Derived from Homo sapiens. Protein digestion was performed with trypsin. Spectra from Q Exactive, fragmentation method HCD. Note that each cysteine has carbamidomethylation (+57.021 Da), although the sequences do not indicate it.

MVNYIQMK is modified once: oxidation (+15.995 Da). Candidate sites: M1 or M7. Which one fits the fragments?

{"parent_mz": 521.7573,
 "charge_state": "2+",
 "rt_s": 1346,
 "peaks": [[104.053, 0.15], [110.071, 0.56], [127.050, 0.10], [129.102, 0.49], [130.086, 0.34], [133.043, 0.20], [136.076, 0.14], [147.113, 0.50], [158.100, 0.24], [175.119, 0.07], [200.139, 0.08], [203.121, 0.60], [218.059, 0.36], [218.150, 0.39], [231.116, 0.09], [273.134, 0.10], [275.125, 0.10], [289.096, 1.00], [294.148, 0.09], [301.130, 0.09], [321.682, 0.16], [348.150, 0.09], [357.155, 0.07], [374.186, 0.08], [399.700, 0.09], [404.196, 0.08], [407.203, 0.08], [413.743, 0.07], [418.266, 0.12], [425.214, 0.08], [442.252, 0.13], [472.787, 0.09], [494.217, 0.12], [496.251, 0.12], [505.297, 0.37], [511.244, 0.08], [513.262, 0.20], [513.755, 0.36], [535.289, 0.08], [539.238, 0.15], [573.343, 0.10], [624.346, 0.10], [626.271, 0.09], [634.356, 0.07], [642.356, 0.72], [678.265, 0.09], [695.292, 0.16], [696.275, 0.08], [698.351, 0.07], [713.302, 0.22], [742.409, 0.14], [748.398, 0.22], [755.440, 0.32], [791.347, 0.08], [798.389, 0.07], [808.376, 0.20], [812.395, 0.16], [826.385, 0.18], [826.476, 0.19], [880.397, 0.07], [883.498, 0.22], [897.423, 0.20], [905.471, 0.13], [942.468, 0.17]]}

The location is M7: MVNYIQM(+15.99)K. Agreement with b(2) at 231.116, y(2) at 294.148 and y(6) at 812.395 is found for M7 but not for M1.

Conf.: 0.99
Fragment assignments:
- 104.053: imm M
- 129.102: y(1)-H2O
- 130.086: y(1)-NH3
- 136.076: imm Y
- 147.113: y(1)
- 203.121: a(2)
- 231.116: b(2)
- 294.148: y(2)
- 404.196: y(3)-H2O
- 535.289: y(4)
- 634.356: y(5)-CH4SO
- 698.351: y(5)
- 748.398: y(6)-CH4SO
- 812.395: y(6)